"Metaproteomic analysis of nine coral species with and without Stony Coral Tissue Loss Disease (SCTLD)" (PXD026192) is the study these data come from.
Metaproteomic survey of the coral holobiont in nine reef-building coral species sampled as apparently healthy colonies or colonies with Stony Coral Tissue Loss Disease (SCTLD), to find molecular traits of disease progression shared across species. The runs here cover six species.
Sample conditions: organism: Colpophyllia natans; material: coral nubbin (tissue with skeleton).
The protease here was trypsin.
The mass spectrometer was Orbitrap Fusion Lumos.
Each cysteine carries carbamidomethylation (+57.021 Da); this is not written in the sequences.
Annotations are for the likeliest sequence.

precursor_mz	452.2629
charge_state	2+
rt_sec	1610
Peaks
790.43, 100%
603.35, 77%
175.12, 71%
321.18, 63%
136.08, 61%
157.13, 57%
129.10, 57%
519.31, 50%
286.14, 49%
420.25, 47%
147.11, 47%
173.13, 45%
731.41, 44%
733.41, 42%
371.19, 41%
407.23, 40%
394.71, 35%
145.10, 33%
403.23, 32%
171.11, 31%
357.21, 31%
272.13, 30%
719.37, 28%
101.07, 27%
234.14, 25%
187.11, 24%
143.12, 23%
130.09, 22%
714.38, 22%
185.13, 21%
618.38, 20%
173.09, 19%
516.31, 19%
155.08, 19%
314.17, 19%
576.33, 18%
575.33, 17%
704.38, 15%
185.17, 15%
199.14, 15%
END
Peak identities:
129.10: y(1)-H2O
130.09: y(1)-NH3
143.12: a(2)
147.11: y(1)
171.11: b(2)
234.14: y(2)
272.13: int(GDV)
286.14: b(3)
314.17: int(DVV)
321.18: y(3)
371.19: int(GDVV)
420.25: y(4)
519.31: y(5)
618.38: y(6)
733.41: y(7)
790.43: y(8)
Best match: LGDVVVSSK
Reliability: almost certain, 99%
Modifications: none
Elemental formula: C39H70N10O14
Theoretical neutral mass: 902.5073 Da
Error: +4.4 ppm
Explained intensity: 46%
Cleavages seen: 8 of 8
Precursor neutral mass: 902.511 Da
Order not shown by the fragments: none